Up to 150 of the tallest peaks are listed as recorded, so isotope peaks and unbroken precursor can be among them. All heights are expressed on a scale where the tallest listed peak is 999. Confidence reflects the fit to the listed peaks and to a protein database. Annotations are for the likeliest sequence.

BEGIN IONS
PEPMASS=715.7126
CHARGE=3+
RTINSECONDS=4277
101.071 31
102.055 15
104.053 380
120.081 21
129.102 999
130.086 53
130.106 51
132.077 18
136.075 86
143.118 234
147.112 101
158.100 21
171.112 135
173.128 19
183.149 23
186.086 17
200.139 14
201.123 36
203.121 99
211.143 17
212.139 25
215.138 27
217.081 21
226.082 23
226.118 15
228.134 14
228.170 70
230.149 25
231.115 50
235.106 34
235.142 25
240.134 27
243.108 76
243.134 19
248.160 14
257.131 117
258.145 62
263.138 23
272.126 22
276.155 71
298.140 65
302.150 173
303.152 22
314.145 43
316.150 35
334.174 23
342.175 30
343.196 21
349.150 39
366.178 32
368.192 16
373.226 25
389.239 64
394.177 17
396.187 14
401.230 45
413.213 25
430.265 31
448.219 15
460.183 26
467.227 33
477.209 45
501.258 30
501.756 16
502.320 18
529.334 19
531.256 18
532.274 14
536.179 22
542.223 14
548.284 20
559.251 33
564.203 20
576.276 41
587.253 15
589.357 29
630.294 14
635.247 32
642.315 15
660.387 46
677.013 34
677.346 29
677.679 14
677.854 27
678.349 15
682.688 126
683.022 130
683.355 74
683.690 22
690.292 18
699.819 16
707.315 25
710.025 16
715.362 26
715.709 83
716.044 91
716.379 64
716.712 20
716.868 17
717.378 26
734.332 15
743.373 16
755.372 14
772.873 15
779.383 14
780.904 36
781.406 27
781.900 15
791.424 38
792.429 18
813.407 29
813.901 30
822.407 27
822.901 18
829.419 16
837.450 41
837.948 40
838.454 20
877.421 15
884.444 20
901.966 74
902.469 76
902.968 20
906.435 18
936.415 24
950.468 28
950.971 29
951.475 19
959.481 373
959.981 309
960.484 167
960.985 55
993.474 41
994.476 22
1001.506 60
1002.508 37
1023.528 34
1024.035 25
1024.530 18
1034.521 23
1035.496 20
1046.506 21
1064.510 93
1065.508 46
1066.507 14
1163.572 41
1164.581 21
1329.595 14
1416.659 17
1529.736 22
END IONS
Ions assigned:
147.112 y1 +K
276.155 y2 +E
389.239 y3 +L
502.320 y4 +I
589.357 y5 +S
660.387 y6 +A
791.424 y7 +M
1034.521 y9 +NE
1163.572 y10 +E
780.904 y13++ +QRL
837.450 y14++ +I
901.966 y15++ +E
959.481 y16++ +D
1023.528 y17++ +K
682.688 y17+++
228.170 b2 +VK
343.196 b3 +D
743.373 b12++
822.407 b14++ +AS
129.102 y1-H2O
130.086 y1-NH3
258.145 y2-H2O
950.468 y16-H2O++
211.143 b2-NH3
813.407 b14-H2O++
710.025 precursor-NH3+++
715.709 precursor+++
101.071 immonium Q
102.055 immonium E
104.053 immonium M
130.106 y1-H2O M+1
683.022 y17+++ M+1
683.355 y17+++ M+2
683.690 y17+++ M+3
716.044 precursor+++ M+1
716.379 precursor+++ M+2
716.712 precursor+++ M+3
781.406 y13++ M+1
792.429 y7 M+1
837.948 y14++ M+1
838.454 y14++ M+2
902.469 y15++ M+1
902.968 y15++ M+2
950.971 y16-H2O++ M+1
951.475 y16-H2O++ M+2
959.981 y16++ M+1
960.484 y16++ M+2
960.985 y16++ M+3
1024.035 y17++ M+1
1024.530 y17++ M+2
1164.581 y10 M+1
Ranked matches:
* VKDEIQRLENEMASILEK (confidence 0.99)
Precursor error: +0.6 ppm | Explained intensity: 57% | Bonds covered: 14 of 17 | Protein: Coiled-coil domain-containing protein 39 (CCDC39, Q9UFE4) | Location: 97-114 | Organism: Homo sapiens | Order not shown by the fragments: Q6-L8, N10-E11

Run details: Derived from Homo sapiens. Conditions of this sample: material: ejaculated spermatozoa. The peptides result from digestion with trypsin. Tandem mass spectra were obtained by HCD.